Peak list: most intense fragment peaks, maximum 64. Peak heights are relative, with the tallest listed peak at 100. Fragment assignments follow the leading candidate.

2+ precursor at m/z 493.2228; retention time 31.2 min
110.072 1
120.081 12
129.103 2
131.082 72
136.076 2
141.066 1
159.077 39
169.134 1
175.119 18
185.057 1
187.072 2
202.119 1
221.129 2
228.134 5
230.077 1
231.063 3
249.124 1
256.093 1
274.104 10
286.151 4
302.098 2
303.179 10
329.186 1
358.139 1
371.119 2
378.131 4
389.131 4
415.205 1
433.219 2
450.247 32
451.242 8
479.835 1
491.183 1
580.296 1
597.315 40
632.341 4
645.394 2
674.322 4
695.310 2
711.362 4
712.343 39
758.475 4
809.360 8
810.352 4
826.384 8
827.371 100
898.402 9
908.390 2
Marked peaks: 120.08 = imm F, 131.08 = a2, 141.07 = b2-H2O, 159.08 = b2, 175.12 = y1, 187.07 = internal AD, 231.06 = internal DN[Deamidated], 256.09 = b3-H2O, 274.10 = b3, 286.15 = y2-NH3, 302.10 = internal ADN[Deamidated], 303.18 = y2, 371.12 = b4-H2O, 378.13 = internal DN[Deamidated]F, 389.13 = b4, 433.22 = y3-NH3, 450.25 = y3, 597.32 = y4, 712.34 = y5, 809.36 = y6-H2O, 827.37 = y6, 898.40 = y7
Potential peptides: {"SADN[Deamidated]FFQR": "very strong"}
Modified residues: deamidation on N4; Elemental formula: C43H60N12O15; Theoretical neutral mass: 984.4301 Da; Explained intensity: 86%; Cleavages seen: 7 of 7; From protein: SH3 and cysteine-rich domain-containing protein (STAC, Q99469); Organism: Homo sapiens; Precursor neutral mass: 984.431 Da

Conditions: Origin (species): Homo sapiens. Digestion was done with trypsin. Fragmentation mode: HCD.